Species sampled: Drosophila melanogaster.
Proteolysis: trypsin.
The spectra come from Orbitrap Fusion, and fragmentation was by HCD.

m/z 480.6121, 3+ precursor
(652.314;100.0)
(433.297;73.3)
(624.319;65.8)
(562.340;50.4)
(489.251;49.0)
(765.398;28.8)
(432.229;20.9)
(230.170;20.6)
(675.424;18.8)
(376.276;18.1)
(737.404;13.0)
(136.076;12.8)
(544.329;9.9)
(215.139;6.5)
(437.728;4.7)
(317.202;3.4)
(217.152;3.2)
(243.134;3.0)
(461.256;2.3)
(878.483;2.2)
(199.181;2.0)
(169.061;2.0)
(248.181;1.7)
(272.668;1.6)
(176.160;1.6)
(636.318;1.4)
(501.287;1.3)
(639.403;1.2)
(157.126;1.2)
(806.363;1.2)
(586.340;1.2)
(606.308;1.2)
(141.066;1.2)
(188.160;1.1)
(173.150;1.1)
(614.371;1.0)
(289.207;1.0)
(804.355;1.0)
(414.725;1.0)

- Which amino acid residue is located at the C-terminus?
  K (lysine).

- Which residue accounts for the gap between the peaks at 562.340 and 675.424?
  The residue mass of leucine or isoleucine (L/I) is 113.084, which matches the gap of 113.084.

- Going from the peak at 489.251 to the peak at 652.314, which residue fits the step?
  The residue mass of tyrosine (Y) is 163.063, which matches the gap of 163.063.

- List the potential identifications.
  (tmt)-SDGYILEGK(tmt) [99%]

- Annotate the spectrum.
  136.076 -> imm Y, 215.139 -> internal LE-CO, 217.152 -> y2^2+, 230.170 -> cleaved tag, 243.134 -> internal LE, 272.668 -> y3-H2O^2+, 289.207 -> a1, 317.202 -> b1, 376.276 -> y1, 432.229 -> b2, 433.297 -> y2, 461.256 -> a3, 489.251 -> b3, 544.329 -> y3-H2O, 562.340 -> y3, 624.319 -> a4, 652.314 -> b4, 675.424 -> y4, 737.404 -> a5, 765.398 -> b5, 878.483 -> b6